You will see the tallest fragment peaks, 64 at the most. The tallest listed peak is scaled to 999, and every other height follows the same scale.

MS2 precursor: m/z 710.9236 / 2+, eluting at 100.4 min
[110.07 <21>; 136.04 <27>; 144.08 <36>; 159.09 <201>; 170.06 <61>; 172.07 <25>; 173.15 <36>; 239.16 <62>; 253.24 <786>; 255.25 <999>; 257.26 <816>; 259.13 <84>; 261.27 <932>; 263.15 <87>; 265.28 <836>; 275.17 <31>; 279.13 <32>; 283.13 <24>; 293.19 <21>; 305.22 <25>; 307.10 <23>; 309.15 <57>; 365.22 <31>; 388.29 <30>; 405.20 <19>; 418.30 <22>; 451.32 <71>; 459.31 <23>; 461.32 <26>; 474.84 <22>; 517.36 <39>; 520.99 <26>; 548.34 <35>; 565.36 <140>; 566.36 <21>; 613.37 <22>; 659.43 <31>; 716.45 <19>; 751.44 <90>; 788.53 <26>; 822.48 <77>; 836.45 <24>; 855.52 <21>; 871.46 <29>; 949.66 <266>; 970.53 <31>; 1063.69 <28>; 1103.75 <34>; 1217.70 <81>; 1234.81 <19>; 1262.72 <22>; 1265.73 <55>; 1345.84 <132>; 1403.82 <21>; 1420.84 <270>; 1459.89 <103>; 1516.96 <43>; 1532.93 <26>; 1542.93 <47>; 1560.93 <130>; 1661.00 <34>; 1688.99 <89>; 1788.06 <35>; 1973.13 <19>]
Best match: unidentified
Neutral mass: 1419.833 Da

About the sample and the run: This sample is of Cricetulus griseus origin. Recorded for this sample: run type: fraction series; strain: CHO-K1 GS; material: cells; extract: tryptic peptides, high pH reversed-phase fraction; fraction: fraction 4. The digesting enzyme was trypsin. Instrument | timsTOF Pro.